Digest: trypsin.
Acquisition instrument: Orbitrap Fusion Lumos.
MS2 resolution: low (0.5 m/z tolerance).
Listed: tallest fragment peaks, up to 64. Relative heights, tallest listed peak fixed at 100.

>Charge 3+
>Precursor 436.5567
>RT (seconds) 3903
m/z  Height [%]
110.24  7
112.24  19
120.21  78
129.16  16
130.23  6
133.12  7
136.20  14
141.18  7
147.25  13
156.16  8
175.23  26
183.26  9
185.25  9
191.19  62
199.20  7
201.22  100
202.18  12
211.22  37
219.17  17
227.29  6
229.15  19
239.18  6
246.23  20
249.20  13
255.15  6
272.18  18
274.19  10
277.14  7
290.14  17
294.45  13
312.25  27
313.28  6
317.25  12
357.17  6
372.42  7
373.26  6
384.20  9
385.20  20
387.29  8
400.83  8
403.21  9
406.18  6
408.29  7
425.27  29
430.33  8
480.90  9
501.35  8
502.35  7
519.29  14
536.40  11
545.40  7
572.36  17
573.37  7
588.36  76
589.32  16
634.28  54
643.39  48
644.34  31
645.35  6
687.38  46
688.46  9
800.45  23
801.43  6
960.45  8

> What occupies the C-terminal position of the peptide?
Arginine, R.

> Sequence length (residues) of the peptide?
10 amino acid residues.

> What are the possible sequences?
AFEC(+57.02)LVYLHR 99%

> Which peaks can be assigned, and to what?
- Imm-F, 120.21
- Imm-Y, 136.20
- y1, 175.23
- a2, 191.19
- b2-H2O, 201.22
- b2, 219.17
- y2, 312.25
- y6++, 400.83
- y3-NH3, 408.29
- y3, 425.27
- y7++, 480.90
- y8-H2O++, 536.40
- y8++, 545.40
- y4, 588.36
- y4 13C, 589.32
- y5, 687.38
- y5 13C, 688.46
- y6, 800.45
- y6 13C, 801.43
- y7, 960.45

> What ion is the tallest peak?
m/z 201.22 corresponds to b2-H2O, i.e. the first 2 residues (AF), charge 1+ after loss of water.

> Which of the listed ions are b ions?
b2.

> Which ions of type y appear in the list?
y1, y2, y3, y4, y5, y6, y7 and y8.